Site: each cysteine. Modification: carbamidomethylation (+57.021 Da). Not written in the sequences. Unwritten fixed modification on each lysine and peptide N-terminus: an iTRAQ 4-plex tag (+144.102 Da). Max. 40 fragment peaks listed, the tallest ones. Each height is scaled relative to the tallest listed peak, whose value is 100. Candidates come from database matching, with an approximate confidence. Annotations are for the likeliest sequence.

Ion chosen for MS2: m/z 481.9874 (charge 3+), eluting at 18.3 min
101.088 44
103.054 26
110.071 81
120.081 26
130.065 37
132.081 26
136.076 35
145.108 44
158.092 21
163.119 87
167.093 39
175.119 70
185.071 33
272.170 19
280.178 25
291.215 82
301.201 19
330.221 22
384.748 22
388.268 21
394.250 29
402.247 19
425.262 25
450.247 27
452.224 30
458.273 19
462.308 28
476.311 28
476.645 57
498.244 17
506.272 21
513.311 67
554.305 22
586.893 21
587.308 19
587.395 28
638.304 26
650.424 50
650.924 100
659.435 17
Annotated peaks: y1 (175.119); whole tag (145.108); b4^2 (394.250); parent-NH3^3 (476.311); b6^2 13C (587.395); b3^2 (330.221); y5-NH3^2 (384.748); b6^2 (586.893); y1-NH3 (158.092); y2 (272.170); b3 (659.435)
Match: KLEQLKPR
Est. probability: 0.90
Modified residues: only the fixed ones
Elemental formula: C57[13C]9H118N17[15N]3O15
Monoisotopic mass: 1442.9299 Da
Error: +7.3 ppm
Measured neutral mass: 1442.940 Da

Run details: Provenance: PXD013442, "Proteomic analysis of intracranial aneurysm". Sample: Homo sapiens. Conditions of this sample: material: brain vessel tissue; groups in itraq mix: control and three intracranial aneurysm subgroups (pooled). Protein cleavage by trypsin. The peptide ions were fragmented by HCD; the mass spectrometer was LTQ Orbitrap.